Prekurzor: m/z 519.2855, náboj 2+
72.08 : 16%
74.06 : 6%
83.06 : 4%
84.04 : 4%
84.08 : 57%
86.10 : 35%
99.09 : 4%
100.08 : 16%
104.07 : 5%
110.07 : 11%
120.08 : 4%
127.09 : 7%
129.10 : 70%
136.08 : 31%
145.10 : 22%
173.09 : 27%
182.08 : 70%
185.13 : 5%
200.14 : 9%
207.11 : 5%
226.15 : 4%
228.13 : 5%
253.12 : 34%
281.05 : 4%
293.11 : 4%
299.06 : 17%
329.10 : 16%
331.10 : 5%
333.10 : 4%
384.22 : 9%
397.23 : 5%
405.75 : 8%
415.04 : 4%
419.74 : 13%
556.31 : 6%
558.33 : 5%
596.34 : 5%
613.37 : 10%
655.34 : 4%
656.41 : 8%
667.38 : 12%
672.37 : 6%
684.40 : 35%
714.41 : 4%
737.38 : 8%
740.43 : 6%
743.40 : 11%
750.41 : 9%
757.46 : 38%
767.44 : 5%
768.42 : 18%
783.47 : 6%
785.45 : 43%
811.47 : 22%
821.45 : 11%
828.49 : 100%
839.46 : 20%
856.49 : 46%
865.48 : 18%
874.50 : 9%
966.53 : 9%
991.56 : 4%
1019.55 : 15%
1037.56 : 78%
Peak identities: a8 at 828.49; prec at 1037.56; y1 at 182.08; immonium K-NH3 at 84.08; b8 at 856.49; b7 at 785.45; a7 at 757.46; immonium L/I at 86.10; y2 at 253.12; immonium Y at 136.08; b2 at 173.09; a2 at 145.10; b8-NH3 at 839.46; b7-NH3 at 768.42; y7 at 865.48; b8-H2O^2 at 419.74; y8 at 966.53; b7-H2O^2 at 384.22; y6 at 737.38; b6 at 672.37; immonium T at 74.06; b5 at 558.33; b7-H2O at 767.44; immonium E-H2O at 84.04; b6-NH3 at 655.34
Best candidate: ATKKENLAY (0.99)
Modifications: none
Precursor mass error: +1.1 ppm
Explained intensity: 64%
Protein match: Fanconi anemia group I protein (FANCI, Q9NVI1)
Residues: 138-146
Observed mass: 1036.556 Da
Order not fixed by the main ion series: K4-E5

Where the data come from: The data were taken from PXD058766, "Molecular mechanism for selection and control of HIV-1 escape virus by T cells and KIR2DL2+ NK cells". Species in the dataset: Homo sapiens and Human immunodeficiency virus 1. Experimental condition: strain: CD4.221-C*12:02; material: B lymphoblastoid cells; treatment: HIV-1 NL4-3 PolV472A infection; genotype: virus Pol V472A mutant; time: 3 days post infection; extract: HLA class I peptides (W6/32 immunoprecipitation); fraction: even fraction pool. No protease step here; the peptides were measured undigested. Recorded on Q Exactive HF.